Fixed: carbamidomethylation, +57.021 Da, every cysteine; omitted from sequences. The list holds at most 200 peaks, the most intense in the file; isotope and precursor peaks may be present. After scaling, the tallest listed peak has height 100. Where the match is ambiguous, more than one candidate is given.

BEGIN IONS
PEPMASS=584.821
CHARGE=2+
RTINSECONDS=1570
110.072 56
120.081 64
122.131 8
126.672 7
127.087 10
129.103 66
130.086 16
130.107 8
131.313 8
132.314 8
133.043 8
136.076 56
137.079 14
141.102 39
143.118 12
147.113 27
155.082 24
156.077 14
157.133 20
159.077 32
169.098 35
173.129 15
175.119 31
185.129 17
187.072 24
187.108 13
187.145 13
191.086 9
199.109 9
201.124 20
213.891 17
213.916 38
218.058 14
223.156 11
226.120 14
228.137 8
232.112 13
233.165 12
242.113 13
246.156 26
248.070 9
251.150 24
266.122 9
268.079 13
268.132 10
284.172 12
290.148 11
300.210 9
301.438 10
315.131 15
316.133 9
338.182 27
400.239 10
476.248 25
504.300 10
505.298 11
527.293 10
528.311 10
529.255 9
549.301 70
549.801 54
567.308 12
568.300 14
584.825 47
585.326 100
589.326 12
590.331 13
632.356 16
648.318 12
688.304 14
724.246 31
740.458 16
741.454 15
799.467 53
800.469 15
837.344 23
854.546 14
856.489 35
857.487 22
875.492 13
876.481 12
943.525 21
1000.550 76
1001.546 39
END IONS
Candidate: APGSGPLLTEAR
Certainty: very strong
Modifications: none; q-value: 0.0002; Protein match: Endoplasmic reticulum metallopeptidase 1 (ermp1, A0AC58IBV2); Observed mass: 1167.627 Da; Order not fixed by the main ion series: P6-L7, T9-E10
Annotated peaks:
| m/z | ion |
|---|---|
| 141.102 | a_2 |
| 169.098 | b_2 |
| 175.119 | y_1 |
| 226.120 | b_3 |
| 242.113 | PGS internal |
| 246.156 | y_2 |
| 400.239 | y_7^2 |
| 476.248 | y_4 |
| 549.301 | y_11^2 |
| 549.801 | y_11^2+i |
| 584.825 | precursor^2 |
| 589.326 | y_5 |
| 799.467 | y_7 |
| 800.469 | y_7+i |
| 856.489 | y_8 |
| 857.487 | y_8+i |
| 943.525 | y_9 |
| 1000.550 | y_10 |
| 1001.546 | y_10+i |

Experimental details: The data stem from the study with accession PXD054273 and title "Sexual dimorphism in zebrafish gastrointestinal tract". Origin (species): Danio rerio. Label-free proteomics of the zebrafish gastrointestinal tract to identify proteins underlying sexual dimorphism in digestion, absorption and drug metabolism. Sample details: material: gastrointestinal tract. The proteins had been digested by trypsin. The mass spectrometer used was Q Exactive HF, with HCD as the fragmentation method.